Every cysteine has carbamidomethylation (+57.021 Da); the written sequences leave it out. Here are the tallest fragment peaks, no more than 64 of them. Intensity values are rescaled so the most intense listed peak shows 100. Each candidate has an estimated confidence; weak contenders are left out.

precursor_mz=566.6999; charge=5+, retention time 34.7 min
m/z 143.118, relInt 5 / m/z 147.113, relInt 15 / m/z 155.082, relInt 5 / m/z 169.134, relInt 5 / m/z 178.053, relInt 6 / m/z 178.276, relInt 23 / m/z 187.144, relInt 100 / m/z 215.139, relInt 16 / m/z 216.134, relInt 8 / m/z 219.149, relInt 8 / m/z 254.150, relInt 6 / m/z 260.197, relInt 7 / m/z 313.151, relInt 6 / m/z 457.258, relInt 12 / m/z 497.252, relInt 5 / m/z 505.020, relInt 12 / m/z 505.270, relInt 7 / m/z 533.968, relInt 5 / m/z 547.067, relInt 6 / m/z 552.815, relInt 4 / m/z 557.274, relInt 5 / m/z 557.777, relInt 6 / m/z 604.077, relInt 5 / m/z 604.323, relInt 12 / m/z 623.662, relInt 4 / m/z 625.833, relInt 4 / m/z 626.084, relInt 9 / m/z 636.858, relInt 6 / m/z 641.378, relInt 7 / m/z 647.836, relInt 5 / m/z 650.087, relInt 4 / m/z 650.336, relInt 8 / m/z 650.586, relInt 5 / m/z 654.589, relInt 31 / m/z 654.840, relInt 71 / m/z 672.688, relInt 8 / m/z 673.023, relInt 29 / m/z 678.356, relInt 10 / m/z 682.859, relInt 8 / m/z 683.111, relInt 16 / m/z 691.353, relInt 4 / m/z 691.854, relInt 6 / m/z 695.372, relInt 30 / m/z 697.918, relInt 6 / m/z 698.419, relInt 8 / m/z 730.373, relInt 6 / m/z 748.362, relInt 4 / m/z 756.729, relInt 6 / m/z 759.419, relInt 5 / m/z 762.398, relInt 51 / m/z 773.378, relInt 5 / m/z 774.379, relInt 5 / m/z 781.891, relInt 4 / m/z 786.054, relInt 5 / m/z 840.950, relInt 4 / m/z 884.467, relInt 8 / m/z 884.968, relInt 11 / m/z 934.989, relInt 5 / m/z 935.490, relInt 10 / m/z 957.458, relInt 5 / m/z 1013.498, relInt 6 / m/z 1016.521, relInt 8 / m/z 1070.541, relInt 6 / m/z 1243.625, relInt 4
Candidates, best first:
  TLDSKPGVYTSYKPYLNRDEEIIK [90%]
Modifications: none; Calculated monoisotopic mass: 2828.4596 Da; Precursor error: +1.2 ppm; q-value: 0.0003; Order taken from the database: T1-L2, D3-K5, P6-Y9, P14-E21
Peak annotations: y1 (147.113) | y2 (260.197) | y3²⁺ (187.144) | y11²⁺ (695.372) | y12²⁺ (759.419) | y13²⁺ (840.950) | y14²⁺ (884.467) | y15²⁺ (934.989) | y15³⁺ (623.662) | y19³⁺ (762.398) | b2 (215.139) | int. PGV (254.150) | y14²⁺ M+1 (884.968) | y15²⁺ M+1 (935.490)

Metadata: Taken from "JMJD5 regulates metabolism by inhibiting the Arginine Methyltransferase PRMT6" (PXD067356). Species listed for the study: Homo sapiens and Mus musculus. The digest was prepared with trypsin. The instrument was Orbitrap Fusion Lumos, and the fragmentation method was HCD.